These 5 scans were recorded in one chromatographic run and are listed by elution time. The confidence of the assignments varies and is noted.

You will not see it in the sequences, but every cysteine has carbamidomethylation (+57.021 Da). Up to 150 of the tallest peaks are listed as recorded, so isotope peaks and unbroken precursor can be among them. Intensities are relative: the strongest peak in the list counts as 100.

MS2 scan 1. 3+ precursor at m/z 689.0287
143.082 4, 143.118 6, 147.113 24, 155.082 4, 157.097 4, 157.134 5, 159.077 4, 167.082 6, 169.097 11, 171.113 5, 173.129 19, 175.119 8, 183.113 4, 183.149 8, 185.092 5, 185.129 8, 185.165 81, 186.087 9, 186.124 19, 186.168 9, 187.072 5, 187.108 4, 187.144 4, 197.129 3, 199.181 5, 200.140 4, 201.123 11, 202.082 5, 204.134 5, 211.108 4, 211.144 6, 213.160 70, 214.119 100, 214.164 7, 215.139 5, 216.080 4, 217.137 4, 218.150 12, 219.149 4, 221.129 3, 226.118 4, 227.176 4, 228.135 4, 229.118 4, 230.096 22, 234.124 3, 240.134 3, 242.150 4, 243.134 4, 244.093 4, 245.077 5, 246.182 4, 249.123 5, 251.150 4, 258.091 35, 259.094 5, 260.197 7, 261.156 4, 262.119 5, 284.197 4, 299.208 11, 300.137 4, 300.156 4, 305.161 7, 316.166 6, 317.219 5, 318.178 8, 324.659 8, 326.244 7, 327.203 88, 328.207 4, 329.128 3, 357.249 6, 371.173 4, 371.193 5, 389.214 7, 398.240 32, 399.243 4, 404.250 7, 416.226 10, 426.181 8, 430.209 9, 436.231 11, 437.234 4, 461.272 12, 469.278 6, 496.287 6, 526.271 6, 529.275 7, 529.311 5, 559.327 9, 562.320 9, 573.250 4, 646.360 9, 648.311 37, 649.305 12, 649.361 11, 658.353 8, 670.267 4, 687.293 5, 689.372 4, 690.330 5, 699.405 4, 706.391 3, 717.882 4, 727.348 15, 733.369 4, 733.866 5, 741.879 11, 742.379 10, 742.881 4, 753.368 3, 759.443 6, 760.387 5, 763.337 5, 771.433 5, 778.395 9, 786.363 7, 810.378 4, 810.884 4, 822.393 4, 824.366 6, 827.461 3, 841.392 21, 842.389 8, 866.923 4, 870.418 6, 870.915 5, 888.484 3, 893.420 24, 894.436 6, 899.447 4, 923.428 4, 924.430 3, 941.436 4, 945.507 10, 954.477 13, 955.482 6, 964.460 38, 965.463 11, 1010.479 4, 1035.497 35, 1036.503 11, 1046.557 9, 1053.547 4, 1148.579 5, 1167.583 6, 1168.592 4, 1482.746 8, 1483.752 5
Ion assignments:
147.11 y1 +K
261.16 y2 +N
318.18 y3 +G
389.21 y4 +A
526.27 y5 +H
727.35 y8 +GGS
841.39 y9 +N
954.48 y10 +I
1053.55 y11 +V
1167.58 y12 +N
1482.75 y15 +PAF
741.88 y15^2
870.42 y17^2 +PC
213.16 b2 +VI
326.24 b3 +L
824.37 y9-NH3
733.37 y15-NH3^2
185.17 a2
202.08 int GGS
316.17 int PAF
327.20 int NVI
329.13 int CPA
371.17 int LPC
426.18 int PCPA
430.21 int PAFN
529.28 int PAFNV
573.25 int PCPAF
687.29 int PCPAFN
186.17 a2 iso1
214.16 b2 iso1
328.21 int NVI iso1
733.87 y15-NH3^2 iso1
742.38 y15^2 iso1
742.88 y15^2 iso2
842.39 y9 iso1
870.92 y17^2 iso1
955.48 y10 iso1
1168.59 y12 iso1
1483.75 y15 iso1
First choice: VILPCPAFNVINGGSHAGNK
Estimated probability: 0.99
Modifications: only the fixed ones; Formula: C91H145N27O26S; Share of listed intensity explained: 35%; Neutral mass: 2064.064 Da

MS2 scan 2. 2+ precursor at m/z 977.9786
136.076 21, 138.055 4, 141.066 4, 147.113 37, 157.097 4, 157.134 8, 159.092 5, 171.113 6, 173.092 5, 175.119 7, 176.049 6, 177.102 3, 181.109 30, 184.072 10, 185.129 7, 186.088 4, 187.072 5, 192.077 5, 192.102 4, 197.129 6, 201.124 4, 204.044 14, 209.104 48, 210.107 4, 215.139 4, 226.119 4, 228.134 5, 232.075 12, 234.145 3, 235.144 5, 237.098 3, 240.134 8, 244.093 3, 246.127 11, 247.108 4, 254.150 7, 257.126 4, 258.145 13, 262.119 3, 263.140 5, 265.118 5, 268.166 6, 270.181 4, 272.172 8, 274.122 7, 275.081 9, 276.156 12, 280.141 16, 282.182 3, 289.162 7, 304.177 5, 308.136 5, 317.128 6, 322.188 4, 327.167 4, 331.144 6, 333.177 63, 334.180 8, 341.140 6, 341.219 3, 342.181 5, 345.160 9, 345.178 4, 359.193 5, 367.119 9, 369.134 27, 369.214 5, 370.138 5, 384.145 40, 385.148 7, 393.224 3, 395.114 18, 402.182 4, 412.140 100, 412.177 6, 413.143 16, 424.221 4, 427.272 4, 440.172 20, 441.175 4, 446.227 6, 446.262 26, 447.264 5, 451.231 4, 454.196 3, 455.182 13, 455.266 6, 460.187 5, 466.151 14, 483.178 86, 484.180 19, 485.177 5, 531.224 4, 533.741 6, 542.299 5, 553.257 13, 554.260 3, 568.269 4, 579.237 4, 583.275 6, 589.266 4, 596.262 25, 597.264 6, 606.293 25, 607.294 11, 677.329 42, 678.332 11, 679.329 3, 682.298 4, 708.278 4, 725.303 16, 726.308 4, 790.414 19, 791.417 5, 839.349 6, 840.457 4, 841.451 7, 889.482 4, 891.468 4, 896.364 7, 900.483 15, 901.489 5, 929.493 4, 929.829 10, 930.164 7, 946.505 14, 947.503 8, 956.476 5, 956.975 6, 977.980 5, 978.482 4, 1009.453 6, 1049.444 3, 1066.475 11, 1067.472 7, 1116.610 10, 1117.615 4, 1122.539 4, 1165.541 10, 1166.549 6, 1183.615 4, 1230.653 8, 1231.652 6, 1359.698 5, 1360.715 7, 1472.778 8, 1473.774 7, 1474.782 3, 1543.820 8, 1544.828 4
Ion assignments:
147.11 y1 +K
276.16 y2 +E
333.18 y3 +G
446.26 y4 +I
606.29 y5 +C
677.33 y6 +A
790.41 y7 +I
889.48 y8 +V
946.51 y9 +G
1116.61 y11 +GL
1230.65 y12 +N
1359.70 y13 +E
1472.78 y14 +L
1543.82 y15 +A
204.04 b1 +(+43.01)-C
275.08 b2 +A
412.14 b3 +H
483.18 b4 +A
596.26 b5 +L
725.30 b6 +E
839.35 b7 +N
896.36 b8 +G
1009.45 b9 +L
1066.48 b10 +G
533.74 b10^2
1165.54 b11 +V
583.28 b11^2
258.15 y2-H2O
589.27 y5-NH3
1049.44 b10-NH3
176.05 a1
384.15 a3
455.18 a4
568.27 a5
977.98 precursor^2
157.10 int GV
157.13 int AL-CO
171.11 int GL
181.11 int AH-CO
185.13 int AL
187.07 int GE
209.10 int AH
228.13 int GLG
232.08 int AC
244.09 int EN
246.13 int CI-CO
270.18 int LGV
274.12 int CI
280.14 int AHA
322.19 int HAL
331.14 int CIG
341.22 int GVIA
342.18 int NGLG
345.16 int IAC
393.22 int AHAL
402.18 int ACIG
451.23 int HALE
460.19 int CIGE
210.11 int AH iso1
334.18 y3 iso1
385.15 a3 iso1
413.14 b3 iso1
447.26 y4 iso1
484.18 b4 iso1
597.26 b5 iso1
607.29 y5 iso1
678.33 y6 iso1
679.33 y6 iso2
726.31 b6 iso1
791.42 y7 iso1
947.50 y9 iso1
978.48 precursor^2 iso1
1067.47 b10 iso1
1117.62 y11 iso1
1166.55 b11 iso1
1231.65 y12 iso1
1473.77 y14 iso1
1474.78 y14 iso2
1544.83 y15 iso1
First choice: (+43.01)-CAHALENGLGVIACIGEK
Estimated probability: 0.90
Modifications: carbamylation on the N-terminus; Formula: C81H135N25O27S2; Share of listed intensity explained: 69%; Neutral mass: 1953.943 Da

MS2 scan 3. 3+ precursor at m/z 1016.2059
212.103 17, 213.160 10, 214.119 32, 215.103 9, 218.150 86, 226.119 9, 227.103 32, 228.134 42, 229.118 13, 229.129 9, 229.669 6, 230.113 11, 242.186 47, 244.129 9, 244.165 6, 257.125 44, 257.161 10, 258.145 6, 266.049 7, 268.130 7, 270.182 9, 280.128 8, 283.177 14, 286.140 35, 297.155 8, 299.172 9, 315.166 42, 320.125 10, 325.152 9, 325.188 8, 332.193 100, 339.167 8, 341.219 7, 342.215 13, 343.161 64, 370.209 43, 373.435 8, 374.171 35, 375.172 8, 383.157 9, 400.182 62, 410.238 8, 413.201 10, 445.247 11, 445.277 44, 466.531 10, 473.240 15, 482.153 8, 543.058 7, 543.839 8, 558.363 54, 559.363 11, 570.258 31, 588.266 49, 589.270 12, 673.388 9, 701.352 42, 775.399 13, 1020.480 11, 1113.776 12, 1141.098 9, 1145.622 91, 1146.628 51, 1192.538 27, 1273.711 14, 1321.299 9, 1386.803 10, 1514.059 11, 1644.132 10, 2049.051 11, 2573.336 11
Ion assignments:
218.15 y2 +AK
332.19 y3 +N
445.28 y4 +I
558.36 y5 +I
673.39 y6 +D
1145.62 y10
1273.71 y11 +K
1386.80 y12 +L
286.14 b2 +(+43.01)-EL
343.16 b3 +G
400.18 b4 +G
1192.54 b11
268.13 b2-H2O
325.15 b3-H2O
258.15 a2
315.17 a3
213.16 int LV
214.12 int VGG
215.10 int DV
227.10 int PE
228.13 int IN
229.12 int DI
242.19 int LK
244.13 int KD
257.13 int GGAA
270.18 int LVG
299.17 int INA
320.13 int DGF
341.22 int IIN
374.17 int PEF
375.17 int MKD
473.24 int PEFV
588.27 int PEFVD
701.35 int PEFVDI
559.36 y5 iso1
589.27 int PEFVD iso1
1146.63 y10 iso1
First choice: (+43.01)-ELGGMKDVDGFLVGGAALKPEFVDIINAK
Estimated probability: 0.40
Close rivals: another sequence or form (prob. 0.60)
Neutral mass: 3045.596 Da

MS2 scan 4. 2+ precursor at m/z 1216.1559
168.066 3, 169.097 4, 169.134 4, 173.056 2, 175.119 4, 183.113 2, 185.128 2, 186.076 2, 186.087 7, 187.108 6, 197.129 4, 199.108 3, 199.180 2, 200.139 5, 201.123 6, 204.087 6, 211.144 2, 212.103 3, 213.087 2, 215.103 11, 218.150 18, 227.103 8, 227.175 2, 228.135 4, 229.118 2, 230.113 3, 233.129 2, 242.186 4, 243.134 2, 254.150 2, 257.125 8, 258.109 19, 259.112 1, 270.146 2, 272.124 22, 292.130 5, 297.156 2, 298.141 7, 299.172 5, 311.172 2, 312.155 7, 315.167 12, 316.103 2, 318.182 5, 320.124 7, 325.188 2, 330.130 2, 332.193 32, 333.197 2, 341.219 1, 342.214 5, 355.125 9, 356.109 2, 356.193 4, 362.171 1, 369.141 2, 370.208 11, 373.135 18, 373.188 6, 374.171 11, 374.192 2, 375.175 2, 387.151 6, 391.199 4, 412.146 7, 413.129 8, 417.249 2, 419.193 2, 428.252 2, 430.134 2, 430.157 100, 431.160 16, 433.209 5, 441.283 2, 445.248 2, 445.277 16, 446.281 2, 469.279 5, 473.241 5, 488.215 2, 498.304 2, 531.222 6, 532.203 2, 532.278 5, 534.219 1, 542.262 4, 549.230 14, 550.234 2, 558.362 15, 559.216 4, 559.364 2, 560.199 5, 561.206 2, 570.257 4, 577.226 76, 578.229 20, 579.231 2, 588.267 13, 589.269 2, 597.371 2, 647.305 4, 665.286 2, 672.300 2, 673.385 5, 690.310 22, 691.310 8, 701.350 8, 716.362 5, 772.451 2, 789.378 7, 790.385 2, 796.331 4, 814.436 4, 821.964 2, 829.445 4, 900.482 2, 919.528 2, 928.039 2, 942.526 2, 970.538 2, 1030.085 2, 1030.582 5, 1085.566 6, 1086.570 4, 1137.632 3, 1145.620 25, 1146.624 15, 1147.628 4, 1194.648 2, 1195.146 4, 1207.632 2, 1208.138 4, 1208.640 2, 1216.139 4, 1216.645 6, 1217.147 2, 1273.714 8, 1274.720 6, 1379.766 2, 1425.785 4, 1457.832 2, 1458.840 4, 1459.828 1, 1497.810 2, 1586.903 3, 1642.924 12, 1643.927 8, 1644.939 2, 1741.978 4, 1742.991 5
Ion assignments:
218.15 y2 +AK
332.19 y3 +N
445.28 y4 +I
558.36 y5 +I
673.39 y6 +D
772.45 y7 +V
919.53 y8 +F
1145.62 y10 +PE
1273.71 y11 +K
1457.83 y13 +AL
1642.92 y16 +GGA
821.96 y16^2
1741.98 y17 +V
928.04 y18^2 +L
1030.09 y20^2 +GF
258.11 b2 +(+43.01)-DV
373.14 b3 +D
430.16 b4 +G
577.23 b5 +F
690.31 b6 +L
789.38 b7 +V
200.14 y2-H2O
201.12 y2-NH3
315.17 y3-NH3
428.25 y4-NH3
355.13 b3-H2O
412.15 b4-H2O
559.22 b5-H2O
672.30 b6-H2O
230.11 a2
549.23 a5
1207.63 precursor-NH3^2
173.06 int DG
185.13 int AL
186.09 int NA
187.11 int VD-CO
199.11 int PE-CO
199.18 int II-CO
215.10 int VD
227.10 int PE
227.18 int II
228.14 int IN
229.12 int DI
242.19 int LK
257.13 int GGAA
272.12 int VDG
299.17 int INA
318.18 int GFL
320.12 int DGF
341.22 int IIN
362.17 int FVD
374.17 int PEF
417.25 int GFLV
419.19 int VDGF
433.21 int DGFL
473.24 int PEFV
588.27 int PEFVD
701.35 int PEFVDI
259.11 b2 iso1
333.20 y3 iso1
375.18 int PEF iso1
431.16 b4 iso1
446.28 y4 iso1
550.23 a5 iso1
559.36 y5 iso1
578.23 b5 iso1
579.23 b5 iso2
589.27 int PEFVD iso1
691.31 b6 iso1
790.39 b7 iso1
1146.62 y10 iso1
1147.63 y10 iso2
1208.14 precursor-NH3^2 iso1
1208.64 precursor-NH3^2 iso2
1274.72 y11 iso1
1643.93 y16 iso1
1644.94 y16 iso2
1742.99 y17 iso1
First choice: (+43.01)-DVDGFLVGGAALKPEFVDIINAK
Estimated probability: 0.90
Modifications: carbamylation on the N-terminus; Formula: C111H175N27O34; Share of listed intensity explained: 74%; Neutral mass: 2430.297 Da

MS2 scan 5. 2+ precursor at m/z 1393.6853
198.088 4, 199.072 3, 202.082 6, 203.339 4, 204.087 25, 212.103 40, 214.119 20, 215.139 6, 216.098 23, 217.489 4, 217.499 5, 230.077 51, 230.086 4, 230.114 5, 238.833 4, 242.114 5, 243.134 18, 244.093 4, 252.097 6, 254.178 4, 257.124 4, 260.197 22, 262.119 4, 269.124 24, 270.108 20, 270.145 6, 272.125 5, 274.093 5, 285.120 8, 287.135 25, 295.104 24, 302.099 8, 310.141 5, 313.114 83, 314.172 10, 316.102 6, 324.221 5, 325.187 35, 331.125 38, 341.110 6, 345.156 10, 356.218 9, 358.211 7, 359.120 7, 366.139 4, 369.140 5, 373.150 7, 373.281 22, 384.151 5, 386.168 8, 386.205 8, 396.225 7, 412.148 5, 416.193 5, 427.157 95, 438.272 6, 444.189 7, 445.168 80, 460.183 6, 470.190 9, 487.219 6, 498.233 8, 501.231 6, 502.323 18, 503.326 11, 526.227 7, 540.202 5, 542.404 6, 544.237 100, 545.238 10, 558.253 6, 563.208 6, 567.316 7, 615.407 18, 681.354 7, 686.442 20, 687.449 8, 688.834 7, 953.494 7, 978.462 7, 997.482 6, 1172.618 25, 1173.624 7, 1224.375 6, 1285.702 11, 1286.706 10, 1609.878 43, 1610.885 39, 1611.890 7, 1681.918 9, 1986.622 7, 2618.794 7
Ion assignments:
260.20 y2 +LK
373.28 y3 +L
502.32 y4 +E
615.41 y5 +L
686.44 y6 +A
1172.62 y10
1285.70 y11 +L
1609.88 y14 +PNI
230.08 b2 +(+43.01)-DA
331.13 b3 +T
445.17 b4 +N
544.24 b5 +V
313.11 b3-H2O
427.16 b4-H2O
526.23 b5-H2O
202.08 a2
198.09 int TN-H2O
212.10 int PN
214.12 int NV
215.14 int LE-CO
216.10 int TN
243.13 int LE
244.09 int EN
262.12 int GGF
269.12 int ATN-H2O
272.13 int VGD
287.14 int ATN
302.10 int GDE
314.17 int EAL
325.19 int PNI
356.22 int ILE
359.12 int GDEG
386.17 int NVGD
386.21 int ATNV
396.23 int APNI
438.27 int PNIL
567.32 int PNILE
681.35 int PNILEN
503.33 y4 iso1
545.24 b5 iso1
687.45 y6 iso1
1173.62 y10 iso1
1286.71 y11 iso1
1610.89 y14 iso1
1611.89 y14 iso2
First choice: (+43.01)-DATNVGDEGGFAPNILENNEALELLK
Estimated probability: 0.40
Close rivals: another sequence or form (prob. 0.60)
Neutral mass: 2785.356 Da

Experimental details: Protease for the digest: trypsin. Instrument: Q Exactive, HCD.